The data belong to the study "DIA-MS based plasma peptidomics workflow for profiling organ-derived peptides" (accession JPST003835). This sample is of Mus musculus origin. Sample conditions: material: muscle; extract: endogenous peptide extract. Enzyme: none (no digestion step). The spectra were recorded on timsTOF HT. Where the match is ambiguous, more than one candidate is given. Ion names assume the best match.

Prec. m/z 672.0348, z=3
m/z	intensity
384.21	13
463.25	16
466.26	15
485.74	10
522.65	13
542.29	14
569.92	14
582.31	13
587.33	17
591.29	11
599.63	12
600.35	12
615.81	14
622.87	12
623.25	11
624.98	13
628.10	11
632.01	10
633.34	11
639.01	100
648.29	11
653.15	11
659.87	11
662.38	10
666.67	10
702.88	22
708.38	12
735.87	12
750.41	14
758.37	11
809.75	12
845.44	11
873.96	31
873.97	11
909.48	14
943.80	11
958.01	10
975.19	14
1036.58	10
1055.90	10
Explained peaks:
463.25,y(5)
485.74,y(9)^2+
542.29,y(10)^2+ +L
702.88,y(13)^2+ +LAH
845.44,y(15)^2+ +WV
873.96,y(16)^2+ +G
909.48,y(17)^2+ +A
958.01,y(18)^2+ +P
639.01,y(18)^3+
466.26,b(9)^2+
587.33,b(11)^2+ +LE
Assignment: VPAGWVLAHLESYKKSSAA
Probability correct: 99%
Competing matches: none found
Modified residues: none | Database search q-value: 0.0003 | Protein match: Cytochrome c oxidase subunit 8B, mitochondrial (Cox8b, P48772) | Organism: Mus musculus | Precursor neutral mass: 2013.083 Da | Order taken from the database: W5-V6, L7-H9, S12-K14, K15-A19